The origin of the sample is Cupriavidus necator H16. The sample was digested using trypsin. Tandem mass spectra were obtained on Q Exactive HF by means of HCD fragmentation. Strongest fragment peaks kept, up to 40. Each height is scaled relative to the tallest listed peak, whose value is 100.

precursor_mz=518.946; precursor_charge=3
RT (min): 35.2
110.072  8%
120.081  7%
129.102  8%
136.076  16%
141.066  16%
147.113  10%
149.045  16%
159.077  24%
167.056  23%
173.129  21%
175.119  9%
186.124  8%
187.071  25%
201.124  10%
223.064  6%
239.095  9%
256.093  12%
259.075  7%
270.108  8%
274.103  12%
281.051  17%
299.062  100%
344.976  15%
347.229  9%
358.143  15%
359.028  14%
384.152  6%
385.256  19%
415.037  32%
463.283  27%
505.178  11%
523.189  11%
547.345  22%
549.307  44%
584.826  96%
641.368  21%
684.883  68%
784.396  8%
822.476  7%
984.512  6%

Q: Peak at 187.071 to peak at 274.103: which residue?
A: For a gap of 87.032, the match is serine (S), with residue mass 87.032.

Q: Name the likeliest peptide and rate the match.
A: GESLAGDVAVRDLPR
Assignment confidence: 99%

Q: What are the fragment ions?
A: 175.119 (y1) | 385.256 (y3) | 463.283 (y8(2+)) | 549.307 (y10(2+)) | 584.826 (y11(2+)) | 641.368 (y12(2+)) | 684.883 (y13(2+)) | 187.071 (b2) | 274.103 (b3) | 256.093 (b3-18) | 159.077 (a2) | 173.129 (int SL-28) | 201.124 (int SL)